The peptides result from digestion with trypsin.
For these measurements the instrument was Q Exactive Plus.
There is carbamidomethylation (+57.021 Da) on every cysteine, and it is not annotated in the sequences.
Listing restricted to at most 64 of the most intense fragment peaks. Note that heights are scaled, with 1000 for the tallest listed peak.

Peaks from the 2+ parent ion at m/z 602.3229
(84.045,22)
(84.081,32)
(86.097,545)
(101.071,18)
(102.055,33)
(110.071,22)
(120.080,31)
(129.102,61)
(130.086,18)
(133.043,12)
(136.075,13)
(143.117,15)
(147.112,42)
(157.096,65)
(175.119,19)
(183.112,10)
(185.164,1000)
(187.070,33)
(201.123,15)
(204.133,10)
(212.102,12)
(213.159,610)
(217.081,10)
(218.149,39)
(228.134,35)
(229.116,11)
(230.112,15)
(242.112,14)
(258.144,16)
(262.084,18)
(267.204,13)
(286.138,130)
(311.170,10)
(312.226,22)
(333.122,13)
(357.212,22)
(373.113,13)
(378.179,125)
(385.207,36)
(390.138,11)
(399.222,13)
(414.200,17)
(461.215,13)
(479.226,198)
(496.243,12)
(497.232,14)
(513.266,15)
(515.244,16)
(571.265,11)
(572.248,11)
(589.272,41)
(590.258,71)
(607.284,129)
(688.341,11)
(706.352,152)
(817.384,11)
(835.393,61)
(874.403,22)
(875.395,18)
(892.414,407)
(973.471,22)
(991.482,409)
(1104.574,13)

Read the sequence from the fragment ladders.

At charge 2+, a precursor m/z of 602.3229 gives a neutral mass of 1202.631 Da.

With water plus a proton (19.018) as the starting point, the y ladder from the C-terminus reads:
y1 147.112: +128.094 = K
y2 218.149: +71.037 = A
y3 378.179: +160.030 = C(+57.02)
y4 479.226: +101.047 = T
y5 607.284: +128.058 = Q
y6 706.352: +99.068 = V
y7 835.393: +129.041 = E
y8 892.414: +57.021 = G
y9 991.482: +99.068 = V
y10 1104.574: +113.092 = L/I
What is left from the last y ion to MH+: 99.06 = V

From the N-terminus, the b series, with one proton (1.007) as its origin:
b2 213.159: +212.152 = possibly L/I + V (order not shown)
b3 312.226: +99.067 = V

The matched peptide is VIVGEVQTCAK, calculated mass 1202.633 Da. The mass differences alone cannot distinguish L from I.

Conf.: 99%
Matched peaks:
y1+ 147.112
y2+ 218.149
y3+ 378.179
y4+ 479.226
y5+ 607.284
y6+ 706.352
y7+ 835.393
y8+ 892.414
y9+ 991.482
y9++ 496.243
y10+ 1104.574
b2+ 213.159
b3+ 312.226
y1-H2O+ 129.102
y1-NH3+ 130.086
y2-NH3+ 201.123
y4-H2O+ 461.215
y5-H2O+ 589.272
y5-NH3+ 590.258
y6-H2O+ 688.341
y7-H2O+ 817.384
y8-H2O+ 874.403
y8-NH3+ 875.395
y9-H2O+ 973.471
a2+ 185.164
int VG 157.096
int GE 187.070
int QT-H2O 212.102
int VQ 228.134
int EV 229.116
int QT 230.112
int TC 262.084
int VGE 286.138
int TCA 333.122
int VGEV 385.207
int IVGE 399.222
imm E-H2O 84.045
imm K-NH3 84.081
imm L/I 86.097
imm Q 101.071
imm E 102.055
imm C(cam) 133.043